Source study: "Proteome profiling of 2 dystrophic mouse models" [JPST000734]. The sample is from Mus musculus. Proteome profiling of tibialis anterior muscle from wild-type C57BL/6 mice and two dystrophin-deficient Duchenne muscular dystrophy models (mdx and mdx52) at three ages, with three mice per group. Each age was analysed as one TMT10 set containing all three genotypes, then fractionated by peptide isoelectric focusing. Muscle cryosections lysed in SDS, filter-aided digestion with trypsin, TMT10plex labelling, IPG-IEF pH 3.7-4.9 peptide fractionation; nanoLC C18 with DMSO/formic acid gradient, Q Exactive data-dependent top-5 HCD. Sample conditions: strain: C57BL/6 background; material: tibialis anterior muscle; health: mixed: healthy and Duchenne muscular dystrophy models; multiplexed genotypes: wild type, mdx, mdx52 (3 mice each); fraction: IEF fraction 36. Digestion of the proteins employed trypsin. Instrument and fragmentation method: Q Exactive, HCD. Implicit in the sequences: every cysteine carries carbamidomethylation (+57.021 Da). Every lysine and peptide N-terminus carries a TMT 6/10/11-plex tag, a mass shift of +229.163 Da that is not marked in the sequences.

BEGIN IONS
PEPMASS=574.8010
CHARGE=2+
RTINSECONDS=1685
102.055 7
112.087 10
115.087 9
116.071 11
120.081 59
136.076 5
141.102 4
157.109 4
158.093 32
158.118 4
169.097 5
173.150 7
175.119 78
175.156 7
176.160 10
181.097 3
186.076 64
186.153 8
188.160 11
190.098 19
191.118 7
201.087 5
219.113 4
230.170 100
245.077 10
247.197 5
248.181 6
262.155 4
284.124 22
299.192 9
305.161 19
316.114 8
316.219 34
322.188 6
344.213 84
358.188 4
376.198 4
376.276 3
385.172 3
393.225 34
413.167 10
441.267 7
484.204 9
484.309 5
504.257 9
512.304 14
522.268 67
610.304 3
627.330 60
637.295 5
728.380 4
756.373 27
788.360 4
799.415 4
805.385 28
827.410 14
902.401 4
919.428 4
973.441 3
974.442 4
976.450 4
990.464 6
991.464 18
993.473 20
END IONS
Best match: NPADEAFR, very strong, 99%
Share of listed intensity explained: 76%; Stretches of unproven order: none
Peak assignments: imm(E) 102.055, imm(R-NH3) 112.087, imm(F) 120.081, PA-CO internal 141.102, y1-H2O 157.109, y1-NH3 158.093, PA internal 169.097, y1 175.119, AF-CO internal 191.118, EA internal 201.087, AF internal 219.113, whole tag 230.170, DE internal 245.077, PAD internal 284.124, y2-NH3 305.161, ADE internal 316.114, a1 316.219, y2 322.188, b1 344.213, y3-NH3 376.198, y3 393.225, PADE internal 413.167, b2 441.267, PADEA internal 484.204, a3 484.309, y4-H2O 504.257, b3 512.304, y4 522.268, b4-NH3 610.304, b4 627.330, y5 637.295, a5 728.380, b5 756.373, y7-NH3 788.360, a6 799.415, y7 805.385, b6 827.410